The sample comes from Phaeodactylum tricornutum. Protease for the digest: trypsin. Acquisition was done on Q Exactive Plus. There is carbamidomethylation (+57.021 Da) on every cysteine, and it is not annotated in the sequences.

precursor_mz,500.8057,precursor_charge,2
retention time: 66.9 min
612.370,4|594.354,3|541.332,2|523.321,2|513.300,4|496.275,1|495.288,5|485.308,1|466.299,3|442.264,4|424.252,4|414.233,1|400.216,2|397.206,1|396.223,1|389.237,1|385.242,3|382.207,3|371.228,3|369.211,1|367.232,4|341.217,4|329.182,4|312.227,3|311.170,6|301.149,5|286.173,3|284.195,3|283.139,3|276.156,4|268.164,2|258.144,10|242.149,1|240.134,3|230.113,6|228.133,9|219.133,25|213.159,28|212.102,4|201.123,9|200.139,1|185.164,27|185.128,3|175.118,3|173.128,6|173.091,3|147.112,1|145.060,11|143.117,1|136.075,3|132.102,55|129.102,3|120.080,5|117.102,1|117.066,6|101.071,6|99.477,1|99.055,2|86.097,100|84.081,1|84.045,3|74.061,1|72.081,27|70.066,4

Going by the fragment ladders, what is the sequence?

At charge 2+, a precursor m/z of 500.8057 gives a neutral mass of 999.597 Da.

Reading the y ions from the C-terminus, with water plus a proton (19.018) as the start:
y1 132.102: +113.084 = L/I
y2 219.133: +87.031 = S
y3 276.156: +57.023 = G
y4 389.237: +113.081 = L/I
Intact peptide (MH+) less the final y ion: 611.37 = a gap (residues unknown)

Take a proton (1.007) as the start and read the b series from the N-terminus:
b2 213.159: +212.152 = possibly L/I + V (order not shown)
b3 312.227: +99.068 = V
b5 541.332: +229.105 = possibly Q + T (order not shown)
b6 612.370: +71.038 = A

So far the sequence reads {212.152}V{229.105}ALGSL, with masses in place of the unread parts. L stands for leucine or isoleucine, which have the same mass.

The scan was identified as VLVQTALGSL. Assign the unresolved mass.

VL accounts for the 212.152 gap (calc. 212.152).
QT accounts for the 229.105 gap (calc. 229.106).
Total: 999.596 Da calculated, 999.597 Da from the precursor.

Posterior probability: 99%
Identified fragments: {"72.081": "imm. V", "74.061": "imm. T", "84.045": "imm. Q-NH3", "86.097": "imm. L/I", "101.071": "imm. Q", "117.066": "internal GS-CO", "132.102": "y1+", "145.060": "internal GS", "173.091": "internal TA", "185.128": "internal AL", "185.164": "a2+", "200.139": "internal VQ-CO", "201.123": "y2-H2O+", "212.102": "internal QT-H2O", "213.159": "b2+", "219.133": "y2+", "228.133": "internal VQ", "230.113": "internal QT", "242.149": "internal ALG", "258.144": "y3-H2O+", "268.164": "internal TAL-H2O", "276.156": "y3+", "283.139": "internal QTA-H2O", "286.173": "internal TAL", "301.149": "internal QTA", "311.170": "internal VQT-H2O", "312.227": "b3+", "329.182": "internal VQT", "341.217": "internal LVQ", "371.228": "y4-H2O+", "389.237": "y4+", "400.216": "internal VQTA", "414.233": "internal QTAL", "442.264": "y5-H2O+", "523.321": "b5-H2O+", "541.332": "b5+", "594.354": "b6-H2O+", "612.370": "b6+"}